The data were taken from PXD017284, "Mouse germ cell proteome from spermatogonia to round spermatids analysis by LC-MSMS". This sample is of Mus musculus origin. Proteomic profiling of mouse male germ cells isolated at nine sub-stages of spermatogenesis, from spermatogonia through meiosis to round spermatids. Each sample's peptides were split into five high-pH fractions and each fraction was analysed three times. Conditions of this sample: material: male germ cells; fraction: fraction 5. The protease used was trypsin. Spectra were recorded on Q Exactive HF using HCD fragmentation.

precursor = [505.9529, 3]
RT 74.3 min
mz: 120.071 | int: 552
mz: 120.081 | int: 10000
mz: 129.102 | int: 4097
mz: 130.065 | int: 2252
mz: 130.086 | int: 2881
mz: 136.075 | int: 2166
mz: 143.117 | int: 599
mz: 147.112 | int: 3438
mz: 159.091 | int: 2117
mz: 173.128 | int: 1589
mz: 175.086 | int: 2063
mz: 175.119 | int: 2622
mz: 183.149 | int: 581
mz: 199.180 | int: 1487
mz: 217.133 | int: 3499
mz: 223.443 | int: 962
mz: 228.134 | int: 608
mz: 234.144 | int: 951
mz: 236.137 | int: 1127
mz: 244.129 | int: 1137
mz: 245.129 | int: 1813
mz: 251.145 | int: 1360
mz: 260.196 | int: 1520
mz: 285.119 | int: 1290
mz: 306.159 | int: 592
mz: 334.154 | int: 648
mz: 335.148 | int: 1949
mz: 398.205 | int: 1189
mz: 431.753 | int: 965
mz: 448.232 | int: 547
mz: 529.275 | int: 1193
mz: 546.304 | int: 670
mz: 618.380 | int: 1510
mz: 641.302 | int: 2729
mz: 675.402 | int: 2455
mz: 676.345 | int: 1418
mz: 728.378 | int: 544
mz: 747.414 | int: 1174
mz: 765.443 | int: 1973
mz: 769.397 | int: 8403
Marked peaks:
- y1-18, 129.10
- y1, 147.11
- y1-17, 130.09
- y6, 675.40
- imm W, 159.09
- y2, 260.20
- b4, 529.28
- b2, 244.13
Match: KDWVQAINSTLLK, almost certain
PTMs: none | Monoisotopic mass: 1514.8457 Da | Backbone bonds with an ion: 5 of 12 | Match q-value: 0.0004 | Species: Mus musculus